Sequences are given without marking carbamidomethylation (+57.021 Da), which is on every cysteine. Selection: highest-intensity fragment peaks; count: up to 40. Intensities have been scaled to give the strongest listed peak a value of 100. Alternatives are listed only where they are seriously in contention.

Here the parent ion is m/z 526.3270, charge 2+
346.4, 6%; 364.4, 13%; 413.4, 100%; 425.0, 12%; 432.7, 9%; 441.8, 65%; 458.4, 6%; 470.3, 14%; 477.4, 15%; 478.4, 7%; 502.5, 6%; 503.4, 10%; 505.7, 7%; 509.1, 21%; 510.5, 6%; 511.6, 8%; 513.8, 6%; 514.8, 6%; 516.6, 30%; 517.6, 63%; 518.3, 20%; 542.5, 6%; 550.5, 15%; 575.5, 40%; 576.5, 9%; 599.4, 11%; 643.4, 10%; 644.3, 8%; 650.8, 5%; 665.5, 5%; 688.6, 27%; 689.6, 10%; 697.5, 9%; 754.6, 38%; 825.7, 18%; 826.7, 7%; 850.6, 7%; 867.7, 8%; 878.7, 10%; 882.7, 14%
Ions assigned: 346.4 is b3-H2O; 364.4 is b3; 413.4 is y7²⁺; 477.4 is b4; 517.6 is prec-H2O²⁺; 518.3 is y4; 575.5 is y5; 576.5 is y5 isotope; 665.5 is b6; 688.6 is y6; 689.6 is y6 isotope; 825.7 is y7; 826.7 is y7 isotope
Candidate peptides:
1. ILHLGMLVR (almost certain, 99%)
PTMs: none
Elemental formula: C48H86N14O10S
Monoisotopic mass: 1050.6372 Da
Precursor error: +2.1 ppm
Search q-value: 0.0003
Measured neutral mass: 1050.639 Da
Stretches of unproven order: L7-R9

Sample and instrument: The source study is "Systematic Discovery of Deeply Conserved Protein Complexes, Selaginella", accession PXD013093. The sample material stems from Selaginella moellendorffii. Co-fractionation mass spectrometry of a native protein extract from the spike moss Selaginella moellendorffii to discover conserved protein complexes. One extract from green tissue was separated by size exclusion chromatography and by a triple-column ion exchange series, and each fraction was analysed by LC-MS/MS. Experimental condition: run type: fraction series; material: green tissue; extract: native protein extract, size exclusion chromatography; fraction: SEC fraction 30. Proteins were proteolysed with trypsin. What were the spectra measured on? Orbitrap Fusion Lumos. Fragments were measured at unit resolution, so match them within 0.5 m/z.